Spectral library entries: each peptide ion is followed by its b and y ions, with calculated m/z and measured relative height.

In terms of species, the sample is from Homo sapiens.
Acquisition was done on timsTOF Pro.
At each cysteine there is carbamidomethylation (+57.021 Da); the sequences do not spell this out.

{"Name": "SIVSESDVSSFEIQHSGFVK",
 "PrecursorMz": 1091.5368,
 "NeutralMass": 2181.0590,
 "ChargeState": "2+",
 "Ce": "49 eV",
 "ms2": {"387.2238": [100, "b4"], "450.2711": [58, "y4"], "537.3031": [39, "y5"], "603.2985": [52, "b6"], "674.3621": [49, "y6"], "718.3254": [42, "b7"], "802.4206": [50, "y7"], "817.3938": [53, "b8"], "991.4578": [57, "b10"], "1044.5472": [53, "y9"], "1267.5688": [6, "b12"], "1278.6477": [64, "y11"]}}

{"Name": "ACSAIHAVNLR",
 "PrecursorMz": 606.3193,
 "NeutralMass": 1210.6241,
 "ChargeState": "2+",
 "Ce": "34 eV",
 "ms2": {"390.1442": [64, "b4"], "503.2282": [65, "b5"], "572.3515": [100, "y5"], "709.4104": [78, "y6"], "711.3243": [98, "b7"], "822.4944": [94, "y7"], "893.5316": [69, "y8"], "980.5636": [65, "y9"]}}

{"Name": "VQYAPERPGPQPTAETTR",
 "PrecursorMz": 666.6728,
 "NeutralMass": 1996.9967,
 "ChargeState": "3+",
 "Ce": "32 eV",
 "ms2": {"228.1343": [29, "b2"], "391.1976": [40, "b3"], "655.8442": [47, "y12++"], "768.8919": [57, "y14++"], "775.3945": [34, "y7"], "804.4105": [45, "y15++"], "885.9421": [100, "y16++"], "998.5054": [14, "b9"]}}

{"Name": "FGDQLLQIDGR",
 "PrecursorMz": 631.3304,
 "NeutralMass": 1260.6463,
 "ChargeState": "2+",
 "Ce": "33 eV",
 "ms2": {"320.1241": [63, "b3"], "347.1674": [93, "y3"], "448.1827": [58, "b4"], "460.2514": [36, "y4"], "561.2667": [58, "b5"], "588.3100": [100, "y5"], "674.3508": [39, "b6"], "701.3940": [66, "y6"], "802.4094": [19, "b7"], "814.4781": [75, "y7"], "942.5367": [21, "y8"], "1114.5851": [37, "y10"]}}